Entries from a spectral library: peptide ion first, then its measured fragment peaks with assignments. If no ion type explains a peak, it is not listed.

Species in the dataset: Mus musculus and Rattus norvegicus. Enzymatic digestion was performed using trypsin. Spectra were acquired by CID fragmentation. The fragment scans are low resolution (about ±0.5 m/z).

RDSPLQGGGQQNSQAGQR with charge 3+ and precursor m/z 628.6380
[697.4]=1000 b6+
[594.4]=871 y12++
[763.2]=813 b15++ or y15++
[760.4]=595 y7+
[562.9]=590 b11++
[569.3]=571 b5+
[646.4]=567 y6+
[431.2]=522 y4+
[727.5]=522 b14++
[855.7]=429 b17++
[360.2]=409 y3+
[559.3]=305 y5+
[811.5]=303 b8+
[698.4]=293 b6+ isotope
[888.5]=267 y8+
[663.6]=231 b13++
[996.6]=206 b10+
[868.5]=198 b9+
[761.6]=195 y7+ isotope
[359.2]=179 b3+
[658.5]=155 y13++
[508.7]=149 y9++
[871.4]=136 y8-NH3+
[444.9]=134 y8++
Conf.: firm, 99%